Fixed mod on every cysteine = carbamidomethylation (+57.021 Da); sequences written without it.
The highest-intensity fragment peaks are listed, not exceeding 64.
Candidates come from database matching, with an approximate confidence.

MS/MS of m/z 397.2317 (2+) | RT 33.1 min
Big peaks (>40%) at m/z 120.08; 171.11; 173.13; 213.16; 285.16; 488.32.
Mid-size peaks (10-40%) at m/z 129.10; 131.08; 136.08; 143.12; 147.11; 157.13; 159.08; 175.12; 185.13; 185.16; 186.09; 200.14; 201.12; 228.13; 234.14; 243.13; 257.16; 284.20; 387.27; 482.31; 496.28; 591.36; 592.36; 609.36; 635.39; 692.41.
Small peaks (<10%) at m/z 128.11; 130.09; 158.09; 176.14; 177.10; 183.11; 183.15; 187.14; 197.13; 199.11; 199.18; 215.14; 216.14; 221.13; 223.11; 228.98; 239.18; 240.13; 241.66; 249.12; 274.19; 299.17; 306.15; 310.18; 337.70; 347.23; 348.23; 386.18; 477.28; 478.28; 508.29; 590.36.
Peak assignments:
175.12: y1 +R
274.19: y2 +V
387.27: y3 +I
488.32: y4 +T
635.39: y5 +F
692.41: y6 +G
159.08: b2 +TG
306.15: b3 +F
158.09: y1-NH3
257.16: y2-NH3
337.70: y6-H2O^2+
131.08: a2
120.08: immonium F
ID: TGFTIVR
Probability: 0.99
Competing matches: n/a
Modified residues: none
Mass error: -0.7 ppm
Explained intensity: 32%
Cleavages seen: 6 of 6
Measured neutral mass: 792.449 Da
Residues the ladder does not order: none

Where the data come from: Sample conditions: organism: Metallosphaera javensis and Candidatus Micrarchaeota ARM-1; material: whole cells; treatment: co-culture with symbiont ARM-1. Cleaved with trypsin. The instrument in this experiment was Orbitrap Exploris 480; ions were fragmented by HCD.